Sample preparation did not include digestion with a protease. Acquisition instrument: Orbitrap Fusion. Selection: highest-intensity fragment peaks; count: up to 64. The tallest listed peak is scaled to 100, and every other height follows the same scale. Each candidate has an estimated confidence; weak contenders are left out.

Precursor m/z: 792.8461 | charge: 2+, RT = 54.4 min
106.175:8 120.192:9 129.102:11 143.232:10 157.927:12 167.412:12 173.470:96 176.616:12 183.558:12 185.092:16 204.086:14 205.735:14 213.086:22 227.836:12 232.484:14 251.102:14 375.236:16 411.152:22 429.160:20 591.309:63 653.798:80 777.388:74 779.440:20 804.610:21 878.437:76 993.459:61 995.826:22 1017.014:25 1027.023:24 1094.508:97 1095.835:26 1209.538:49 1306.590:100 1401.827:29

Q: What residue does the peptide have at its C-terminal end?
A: Arginine [R].

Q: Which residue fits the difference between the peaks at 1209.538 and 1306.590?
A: Gap: 97.052 | Match: proline (P) | Residue mass: 97.053

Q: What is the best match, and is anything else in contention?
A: YDPDTDTWSEVTR
P(correct): 99%
Could also be: none

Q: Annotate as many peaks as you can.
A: 185.092: int(DP-CO) | 213.086: int(DP) | 251.102: a2 | 375.236: y3 | 429.160: int(DPDT) | 591.309: y5 | 653.798: y11 2+ | 777.388: y6 | 878.437: y7 | 993.459: y8 | 1094.508: y9 | 1209.538: y10 | 1306.590: y11

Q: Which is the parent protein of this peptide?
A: Kelch-like ECH-associated protein 1 (KEAP1, Q14145), residues 584 to 596.